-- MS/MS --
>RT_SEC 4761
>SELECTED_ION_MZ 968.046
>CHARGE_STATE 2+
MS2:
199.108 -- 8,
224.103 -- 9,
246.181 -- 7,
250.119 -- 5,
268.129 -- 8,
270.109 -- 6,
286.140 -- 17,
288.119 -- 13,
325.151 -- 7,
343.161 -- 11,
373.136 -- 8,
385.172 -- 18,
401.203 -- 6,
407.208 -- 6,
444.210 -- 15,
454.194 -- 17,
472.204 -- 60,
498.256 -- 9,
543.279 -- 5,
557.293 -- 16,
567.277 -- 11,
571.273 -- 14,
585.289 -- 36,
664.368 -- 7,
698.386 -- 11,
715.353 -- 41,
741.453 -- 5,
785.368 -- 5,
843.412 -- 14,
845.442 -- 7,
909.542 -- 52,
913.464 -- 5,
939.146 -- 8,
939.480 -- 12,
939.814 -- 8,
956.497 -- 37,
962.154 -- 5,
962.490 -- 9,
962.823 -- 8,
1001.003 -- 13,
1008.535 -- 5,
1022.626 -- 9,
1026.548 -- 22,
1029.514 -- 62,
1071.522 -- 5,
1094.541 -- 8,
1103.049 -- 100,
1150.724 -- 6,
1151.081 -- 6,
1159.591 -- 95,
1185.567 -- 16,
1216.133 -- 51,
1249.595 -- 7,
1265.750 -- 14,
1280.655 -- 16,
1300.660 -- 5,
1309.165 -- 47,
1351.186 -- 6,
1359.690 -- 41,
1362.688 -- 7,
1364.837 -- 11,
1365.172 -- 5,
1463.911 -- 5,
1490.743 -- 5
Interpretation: AN(deam)GEVVVDKIPAGPDLIVK (prob. 0.95)
PTMs: deamidation on N2
Calculated monoisotopic mass: 1934.0724 Da
Share of listed intensity explained: 25%
Backbone bonds with an ion: 9 of 18
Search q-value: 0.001
Protein: Cytochrome f (petA, P23577)
Position in protein: 230-248
Neutral mass: 1934.077 Da
Order not shown by the fragments: A1-E4, P11-A12, G13-I17, V18-K19
Labelled peaks: 246.181 y2 | 741.453 y7 | 909.542 y9 | 1022.626 y10 | 1150.724 y11 | 1265.750 y12 | 373.136 b4 | 472.204 b5 | 571.273 b6 | 785.368 b8 | 913.464 b9 | 1026.548 b10 | 454.194 b5-H2O | 1008.535 b10-H2O | 444.210 a5 | 543.279 a6 | 268.129 internal GEV-H2O | 270.109 internal GPD | 286.140 internal GEV

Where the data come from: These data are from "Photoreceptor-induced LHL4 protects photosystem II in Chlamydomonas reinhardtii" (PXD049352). Organism(s): Chlamydomonas reinhardtii. Proteolytic enzyme: trypsin. Instrument of acquisition: Orbitrap Exploris 480.